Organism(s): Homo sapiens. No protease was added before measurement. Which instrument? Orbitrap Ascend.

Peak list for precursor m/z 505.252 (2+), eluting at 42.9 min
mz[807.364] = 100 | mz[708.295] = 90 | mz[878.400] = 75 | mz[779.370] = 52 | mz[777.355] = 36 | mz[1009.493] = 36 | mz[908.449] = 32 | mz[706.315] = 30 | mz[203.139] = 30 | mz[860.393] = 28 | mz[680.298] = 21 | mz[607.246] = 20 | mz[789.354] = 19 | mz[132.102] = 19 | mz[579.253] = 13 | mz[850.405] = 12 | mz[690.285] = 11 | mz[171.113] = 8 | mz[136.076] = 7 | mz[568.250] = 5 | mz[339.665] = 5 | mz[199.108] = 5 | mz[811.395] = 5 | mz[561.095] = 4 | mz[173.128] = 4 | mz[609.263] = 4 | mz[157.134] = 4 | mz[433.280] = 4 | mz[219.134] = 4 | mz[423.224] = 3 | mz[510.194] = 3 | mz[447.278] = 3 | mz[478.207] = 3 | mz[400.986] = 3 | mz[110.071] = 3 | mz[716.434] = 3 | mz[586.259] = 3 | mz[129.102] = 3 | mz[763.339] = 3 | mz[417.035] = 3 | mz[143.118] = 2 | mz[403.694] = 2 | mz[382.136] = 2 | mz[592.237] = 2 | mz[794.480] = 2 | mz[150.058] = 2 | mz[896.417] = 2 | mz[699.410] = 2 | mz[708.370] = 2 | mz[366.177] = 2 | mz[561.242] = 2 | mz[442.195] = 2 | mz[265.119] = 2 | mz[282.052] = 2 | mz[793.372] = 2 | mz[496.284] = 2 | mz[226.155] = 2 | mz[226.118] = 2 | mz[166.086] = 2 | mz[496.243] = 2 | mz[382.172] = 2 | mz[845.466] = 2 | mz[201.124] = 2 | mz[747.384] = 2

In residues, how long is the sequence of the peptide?
Residues: 9.

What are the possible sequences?
TPQDHEVAL (0.99)

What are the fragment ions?
110.071 (imm(H)) | 132.102 (y1) | 171.113 (a2) | 199.108 (b2) | 203.139 (y2) | 226.118 (int PQ) | 366.177 (int HEV) | 382.136 (int DHE) | 442.195 (b4) | 478.207 (int PQDH) | 496.243 (parent-H2O++) | 510.194 (int QDHE) | 561.242 (b5-H2O) | 579.253 (b5) | 607.246 (int PQDHE) | 680.298 (a6) | 690.285 (b6-H2O) | 706.315 (int PQDHEV) | 708.295 (b6) | 779.370 (a7) | 789.354 (b7-H2O) | 807.364 (b7) | 811.395 (y7) | 850.405 (a8) | 860.393 (b8-H2O) | 878.400 (b8) | 908.449 (y8) | 1009.493 (parent)

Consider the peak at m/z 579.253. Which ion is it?
The ion b5 accounts for m/z 579.253: the first 5 residues (TPQDH), charge 1+.

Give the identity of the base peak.
What appears at m/z 807.364 is b7, namely the first 7 residues (TPQDHEV), charge 1+.

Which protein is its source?
Ubiquitin carboxyl-terminal hydrolase 6 (USP6, P35125), residues 1258 to 1266; it is shared, with other genes numbering 1.

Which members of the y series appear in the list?
y1, y2, y7 and y8.